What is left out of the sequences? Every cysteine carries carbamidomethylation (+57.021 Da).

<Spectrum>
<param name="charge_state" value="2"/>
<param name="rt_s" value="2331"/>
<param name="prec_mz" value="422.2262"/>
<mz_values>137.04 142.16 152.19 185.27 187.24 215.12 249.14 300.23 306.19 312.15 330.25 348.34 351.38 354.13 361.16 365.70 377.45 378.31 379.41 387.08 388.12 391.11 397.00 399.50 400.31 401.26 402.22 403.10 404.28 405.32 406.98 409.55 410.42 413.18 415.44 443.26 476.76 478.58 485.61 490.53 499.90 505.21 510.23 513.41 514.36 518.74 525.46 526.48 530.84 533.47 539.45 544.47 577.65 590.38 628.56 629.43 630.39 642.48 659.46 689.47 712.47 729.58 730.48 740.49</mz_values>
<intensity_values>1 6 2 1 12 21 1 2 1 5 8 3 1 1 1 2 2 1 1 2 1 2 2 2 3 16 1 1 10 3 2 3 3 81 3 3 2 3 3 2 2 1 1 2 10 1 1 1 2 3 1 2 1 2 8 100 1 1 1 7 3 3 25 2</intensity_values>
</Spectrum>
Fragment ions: [(300.23, "y2 +DR[+10.0083]"), (401.26, "y3 +T"), (514.36, "y4 +L"), (629.43, "y5 +D"), (730.48, "y6 +T"), (215.12, "b2 +IT"), (330.25, "b3 +D"), (443.26, "b4 +L"), (712.47, "y6-18"), (312.15, "b3-18"), (187.24, "a2"), (413.18, "parent-18^2"), (402.22, "y3 iso1"), (630.39, "y5 iso1")]
Matches:
1) ITDLTDR[+10.0083] [very high]
PTMs: a heavy SILAC label on R7 | Calculated monoisotopic mass: 842.4373 Da | Precursor mass error: +0.6 ppm | Bond coverage: 5 of 6 | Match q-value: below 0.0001 | Protein match: Beta-ketoacyl-[acyl-carrier-protein] synthase III (fabH, A6QFJ3) | Taxon: Staphylococcus aureus | Measured neutral mass: 842.438 Da | Order taken from the database: D6-R7

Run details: The material is from Staphylococcus aureus subsp. aureus str. Newman. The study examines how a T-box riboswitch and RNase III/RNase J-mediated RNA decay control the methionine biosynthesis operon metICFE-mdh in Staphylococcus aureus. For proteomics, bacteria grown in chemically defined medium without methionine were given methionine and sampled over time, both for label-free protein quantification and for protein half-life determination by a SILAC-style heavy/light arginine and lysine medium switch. Digest: trypsin. Fragmentation | CID. Fragment masses are of low resolution, good to about 0.5 m/z.